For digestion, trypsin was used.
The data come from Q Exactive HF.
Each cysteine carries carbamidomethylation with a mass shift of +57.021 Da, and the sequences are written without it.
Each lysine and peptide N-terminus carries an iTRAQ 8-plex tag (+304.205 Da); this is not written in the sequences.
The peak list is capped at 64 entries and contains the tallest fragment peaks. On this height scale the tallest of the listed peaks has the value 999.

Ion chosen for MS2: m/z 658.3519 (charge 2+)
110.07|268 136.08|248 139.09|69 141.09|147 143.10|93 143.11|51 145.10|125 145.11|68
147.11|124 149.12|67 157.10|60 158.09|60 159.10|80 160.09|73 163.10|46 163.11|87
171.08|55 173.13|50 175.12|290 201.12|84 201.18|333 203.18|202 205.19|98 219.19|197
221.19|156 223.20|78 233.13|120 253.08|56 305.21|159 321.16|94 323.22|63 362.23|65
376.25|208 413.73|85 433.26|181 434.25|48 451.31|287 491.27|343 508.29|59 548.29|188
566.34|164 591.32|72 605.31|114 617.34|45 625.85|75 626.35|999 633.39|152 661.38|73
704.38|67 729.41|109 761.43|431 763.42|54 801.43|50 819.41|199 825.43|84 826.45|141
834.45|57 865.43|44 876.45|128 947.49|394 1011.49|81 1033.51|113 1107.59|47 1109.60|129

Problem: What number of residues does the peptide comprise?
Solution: Peptide length = 9 residues.

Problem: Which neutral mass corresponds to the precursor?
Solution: Computed: 1314.689 Da. Method: (m/z − 1.00728) × 2.

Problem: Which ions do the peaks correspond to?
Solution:
y(1) +R	175.12
y(4) +GLY	508.29
y(7) +GIM(+15.99)	825.43
b(1) +A	376.25
b(2) +D	491.27
b(3) +G	548.29
b(4) +I	661.38
b(6) +M(+15.99)G	865.43
y(1)-NH3	158.09
y(2)-NH3	321.16
y(7)-CH4SO	761.43
y(8)-CH4SO	876.45
b(6)-CH4SO	801.43
a(4)	633.39
precursor-CH4SO++	626.35
imm(Y)	136.08
whole tag	305.21

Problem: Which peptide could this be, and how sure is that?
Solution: ADGIM(+15.99)GLYR, probability 0.99

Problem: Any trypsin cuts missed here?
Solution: Missed sites: 0.

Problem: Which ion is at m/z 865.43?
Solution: m/z 865.43: b(6), the first 6 residues (ADGIMG), charge 1+.

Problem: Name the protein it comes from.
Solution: ADP/ATP translocase (LVANT2, G1FEX1), residues 169 to 177 (other genes whose proteins hold it: 1).